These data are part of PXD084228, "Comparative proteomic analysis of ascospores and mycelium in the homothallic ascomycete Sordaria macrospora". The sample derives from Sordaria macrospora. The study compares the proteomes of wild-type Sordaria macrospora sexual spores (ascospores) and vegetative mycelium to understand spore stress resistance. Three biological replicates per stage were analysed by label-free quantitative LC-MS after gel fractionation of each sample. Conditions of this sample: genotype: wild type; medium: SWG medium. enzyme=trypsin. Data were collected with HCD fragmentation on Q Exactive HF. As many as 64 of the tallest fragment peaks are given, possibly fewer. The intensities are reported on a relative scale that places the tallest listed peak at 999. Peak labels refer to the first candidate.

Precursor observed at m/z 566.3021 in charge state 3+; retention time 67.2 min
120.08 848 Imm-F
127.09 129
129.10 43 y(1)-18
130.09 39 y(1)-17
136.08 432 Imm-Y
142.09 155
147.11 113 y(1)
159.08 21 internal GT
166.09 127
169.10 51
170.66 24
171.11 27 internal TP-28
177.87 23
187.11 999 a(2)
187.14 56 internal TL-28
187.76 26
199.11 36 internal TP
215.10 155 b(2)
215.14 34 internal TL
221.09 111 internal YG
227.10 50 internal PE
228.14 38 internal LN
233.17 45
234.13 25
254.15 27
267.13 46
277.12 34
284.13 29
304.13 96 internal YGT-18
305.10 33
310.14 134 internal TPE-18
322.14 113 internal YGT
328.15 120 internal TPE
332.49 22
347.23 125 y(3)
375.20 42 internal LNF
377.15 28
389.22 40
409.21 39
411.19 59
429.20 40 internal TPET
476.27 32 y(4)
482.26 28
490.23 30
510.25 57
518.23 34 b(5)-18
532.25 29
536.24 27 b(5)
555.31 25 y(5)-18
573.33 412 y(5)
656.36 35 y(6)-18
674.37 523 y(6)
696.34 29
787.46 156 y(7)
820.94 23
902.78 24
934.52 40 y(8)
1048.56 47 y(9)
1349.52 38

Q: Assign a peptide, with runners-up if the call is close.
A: DVYGTLNFITPETVK (near certain)

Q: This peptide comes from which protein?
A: Cyclase (SMACR_03917, A0A8S9A343), residues 35 to 49.

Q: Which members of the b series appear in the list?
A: b2 and b5.

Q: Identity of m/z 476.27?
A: m/z 476.27 is identified as y(4), representing the last 4 residues (ETVK), charge 1+.